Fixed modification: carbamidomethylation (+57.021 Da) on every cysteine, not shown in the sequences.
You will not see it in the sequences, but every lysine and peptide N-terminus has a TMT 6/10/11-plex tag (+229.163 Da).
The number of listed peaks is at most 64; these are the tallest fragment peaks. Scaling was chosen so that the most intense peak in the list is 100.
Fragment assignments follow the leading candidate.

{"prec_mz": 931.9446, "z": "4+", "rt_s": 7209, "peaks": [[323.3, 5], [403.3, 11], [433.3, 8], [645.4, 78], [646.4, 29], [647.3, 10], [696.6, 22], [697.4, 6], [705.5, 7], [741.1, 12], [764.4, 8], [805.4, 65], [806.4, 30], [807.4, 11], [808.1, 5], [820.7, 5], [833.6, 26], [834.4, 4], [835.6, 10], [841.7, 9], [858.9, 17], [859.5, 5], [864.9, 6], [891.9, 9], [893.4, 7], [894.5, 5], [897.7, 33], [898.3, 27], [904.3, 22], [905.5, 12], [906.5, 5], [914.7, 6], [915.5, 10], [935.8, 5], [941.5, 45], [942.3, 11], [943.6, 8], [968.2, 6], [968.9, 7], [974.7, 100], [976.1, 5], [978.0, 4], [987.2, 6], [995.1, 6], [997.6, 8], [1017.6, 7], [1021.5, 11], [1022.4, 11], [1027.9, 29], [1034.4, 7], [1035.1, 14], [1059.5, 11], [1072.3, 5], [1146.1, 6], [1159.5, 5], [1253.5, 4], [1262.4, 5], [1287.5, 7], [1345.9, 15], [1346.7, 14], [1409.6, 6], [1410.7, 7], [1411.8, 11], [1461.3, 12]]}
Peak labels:
  433.3 y2 +GK
  645.4 y4 +PD
  323.3 y4++
  805.4 y5 +C
  403.3 y5++
  904.3 y6 +V
  1017.6 y7 +L
  820.7 y13++
  893.4 b6
  1021.5 b7 +Q
  1409.6 b11
  741.1 b12++ +A
  833.6 b14++ +QG
  943.6 b16++ +YG
  987.2 b17++ +S
  1072.3 b19++ +LG
  978.0 b17-H2O++
  1345.9 b24-H2O++
  646.4 y4 13C
  806.4 y5 13C
  894.5 b6 13C
  905.5 y6 13C
Interpretation: NYDGDVQSDSVAQGYGSLGM[Oxidation]MTSVLVCPDGK
Chance of being right: 50%
Could also be: NYDGDVQSDSVAQGYGSLGMM[Oxidation]TSVLVCPDGK - 40%
Precursor neutral mass: 3723.749 Da

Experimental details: Organism: Homo sapiens. Sample conditions: fraction: 5. The proteins had been digested by trypsin. MS/MS on Orbitrap Fusion Lumos, fragmentation by CID. The fragment scans are low resolution (about ±0.5 m/z).